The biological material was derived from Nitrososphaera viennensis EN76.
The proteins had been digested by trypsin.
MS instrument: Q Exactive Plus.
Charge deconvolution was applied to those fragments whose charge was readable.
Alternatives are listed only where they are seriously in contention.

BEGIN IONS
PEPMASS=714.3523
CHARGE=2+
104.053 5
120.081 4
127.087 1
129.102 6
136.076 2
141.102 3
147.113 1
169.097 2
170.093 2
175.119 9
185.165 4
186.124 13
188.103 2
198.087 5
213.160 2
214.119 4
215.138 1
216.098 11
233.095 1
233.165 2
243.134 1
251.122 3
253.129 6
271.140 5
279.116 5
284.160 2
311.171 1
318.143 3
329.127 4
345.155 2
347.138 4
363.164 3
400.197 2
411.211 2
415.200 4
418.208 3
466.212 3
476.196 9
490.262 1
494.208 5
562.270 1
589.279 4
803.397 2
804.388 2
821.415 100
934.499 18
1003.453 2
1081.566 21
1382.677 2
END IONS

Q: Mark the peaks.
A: 175.119 -> y_1 +R; 490.262 -> y_4 +SVE; 821.415 -> y_7 +PSF; 411.211 -> y_7++; 934.499 -> y_8 +I; 1081.566 -> y_9 +F; 216.098 -> b_3 +GGT; 347.138 -> b_4 +M; 494.208 -> b_5 +F; 803.397 -> y_7-H2O; 804.388 -> y_7-NH3; 198.087 -> b_3-H2O; 329.127 -> b_4-H2O; 476.196 -> b_5-H2O; 589.279 -> b_6-H2O; 188.103 -> a_3; 466.212 -> a_5; 233.095 -> int. TM; 251.122 -> int. MF-CO; 279.116 -> int. MF; 104.053 -> imm(M); 120.081 -> imm(F)

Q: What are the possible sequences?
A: {"GGTMFIPSFSVER": "confident, 99%"}

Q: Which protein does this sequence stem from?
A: Putative beta-lactamase domain protein (NVIE_022450, A0A060HSR7), residues 215 to 227.